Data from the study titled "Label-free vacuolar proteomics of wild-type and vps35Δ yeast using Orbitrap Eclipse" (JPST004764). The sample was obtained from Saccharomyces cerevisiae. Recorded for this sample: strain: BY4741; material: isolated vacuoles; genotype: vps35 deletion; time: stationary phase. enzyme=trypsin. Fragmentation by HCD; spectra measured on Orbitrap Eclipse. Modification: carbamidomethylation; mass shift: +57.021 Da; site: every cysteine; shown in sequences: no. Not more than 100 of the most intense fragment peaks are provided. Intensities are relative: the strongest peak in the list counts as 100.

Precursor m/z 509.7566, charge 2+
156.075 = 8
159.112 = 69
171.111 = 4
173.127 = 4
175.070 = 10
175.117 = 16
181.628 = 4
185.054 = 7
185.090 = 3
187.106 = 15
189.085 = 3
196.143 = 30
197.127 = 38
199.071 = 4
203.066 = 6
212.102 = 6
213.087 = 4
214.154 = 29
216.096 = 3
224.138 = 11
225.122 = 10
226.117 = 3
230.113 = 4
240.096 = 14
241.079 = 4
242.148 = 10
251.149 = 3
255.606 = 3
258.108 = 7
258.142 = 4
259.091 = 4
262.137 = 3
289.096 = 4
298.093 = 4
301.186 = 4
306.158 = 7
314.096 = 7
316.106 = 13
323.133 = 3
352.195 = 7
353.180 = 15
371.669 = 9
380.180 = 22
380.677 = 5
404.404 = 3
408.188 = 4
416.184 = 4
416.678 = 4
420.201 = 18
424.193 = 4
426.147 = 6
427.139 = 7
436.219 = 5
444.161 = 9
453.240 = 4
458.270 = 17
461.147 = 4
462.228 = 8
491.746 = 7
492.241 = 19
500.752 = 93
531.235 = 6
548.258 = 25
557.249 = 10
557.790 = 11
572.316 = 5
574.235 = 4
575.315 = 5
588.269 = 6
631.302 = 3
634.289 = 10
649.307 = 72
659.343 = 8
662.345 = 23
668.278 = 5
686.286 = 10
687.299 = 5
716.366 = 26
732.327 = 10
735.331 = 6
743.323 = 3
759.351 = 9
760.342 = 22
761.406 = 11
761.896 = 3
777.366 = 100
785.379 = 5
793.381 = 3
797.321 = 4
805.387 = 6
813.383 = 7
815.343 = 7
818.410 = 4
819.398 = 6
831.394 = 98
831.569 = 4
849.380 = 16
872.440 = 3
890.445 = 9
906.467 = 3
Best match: QIQTQNMR
Probability correct: 99%
Also possible: nothing close
Molecular formula: C40H71N15O14S
Monoisotopic mass: 1017.5026 Da
Error: -3.8 ppm
Share of listed intensity explained: 40%
Bond coverage: 7 of 7
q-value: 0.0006
Source protein: Dolichyl-diphosphooligosaccharide--protein glycosyltransferase subunit 1 (OST1, P41543)
Organism: Saccharomyces cerevisiae
Order not shown by the fragments: none
What each peak is:
175.12  y1+
306.16  y2+
420.20  y3+
548.26  y4+
649.31  y5+
777.37  y6+
890.45  y7+
242.15  b2+
531.24  y4-NH3+
631.30  y5-H2O+
759.35  y6-H2O+
760.34  y6-NH3+
380.18  y6-H2O++
380.68  y6-NH3++
872.44  y7-H2O+
224.14  b2-H2O+
225.12  b2-NH3+
352.20  b3-H2O+
353.18  b3-NH3+
453.24  b4-H2O+
214.15  a2+
500.75  parent-H2O++